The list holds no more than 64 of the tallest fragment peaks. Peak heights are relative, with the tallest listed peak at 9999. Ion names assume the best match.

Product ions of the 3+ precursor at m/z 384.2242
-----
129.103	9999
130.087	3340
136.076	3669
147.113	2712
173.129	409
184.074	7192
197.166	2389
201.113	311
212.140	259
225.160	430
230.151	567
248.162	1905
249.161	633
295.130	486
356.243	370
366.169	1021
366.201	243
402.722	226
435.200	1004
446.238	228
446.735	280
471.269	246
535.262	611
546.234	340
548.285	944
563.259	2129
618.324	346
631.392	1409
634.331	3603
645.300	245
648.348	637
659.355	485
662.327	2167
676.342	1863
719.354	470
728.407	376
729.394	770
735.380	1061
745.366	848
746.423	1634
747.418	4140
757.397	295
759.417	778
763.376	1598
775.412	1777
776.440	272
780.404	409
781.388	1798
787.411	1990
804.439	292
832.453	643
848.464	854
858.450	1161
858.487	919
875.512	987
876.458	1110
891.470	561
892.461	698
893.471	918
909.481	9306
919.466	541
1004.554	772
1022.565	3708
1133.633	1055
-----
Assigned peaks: 147.11 [y(1)]; 248.16 [y(2)]; 631.39 [y(5)]; 746.42 [y(6)]; 909.48 [y(7)]; 1022.57 [y(8)]; 804.44 [b(6)]; 402.72 [b(6) 2+]; 1004.55 [b(8)]; 129.10 [y(1)-H2O]; 130.09 [y(1)-NH3]; 230.15 [y(2)-H2O]; 728.41 [y(6)-H2O]; 729.39 [y(6)-NH3]; 891.47 [y(7)-H2O]; 892.46 [y(7)-NH3]; 446.24 [y(7)-H2O 2+]; 446.74 [y(7)-NH3 2+]; 225.16 [b(2)-NH3]; 659.36 [b(5)-NH3]; 787.41 [b(6)-NH3]; 776.44 [a(6)]; 435.20 [int(YDR)]; 548.29 [int(IYDR)]; 563.26 [int(YDRQ)]; 136.08 [Imm-Y]
Candidate: KIYDRQVTK
Certainty: 0.99
Lower-ranked matches: none in contention
Chemical formula: C51H87N15O15; Precursor mass error: +0.1 ppm; Matched intensity: 53%; Bond coverage: 7 of 8; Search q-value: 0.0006; Taxon: Homo sapiens; Measured neutral mass: 1149.651 Da; Stretches of unproven order: R5-Q6

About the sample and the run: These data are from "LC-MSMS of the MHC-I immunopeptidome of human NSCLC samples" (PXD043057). Biological source: Homo sapiens. Recorded for this sample: material: lung tumor tissue; clinical group: non-small cell lung carcinoma; extract: MHC class I immunoprecipitation (W6/32), eluted peptides. Protease digestion: not performed. Instrument used: orbitrap.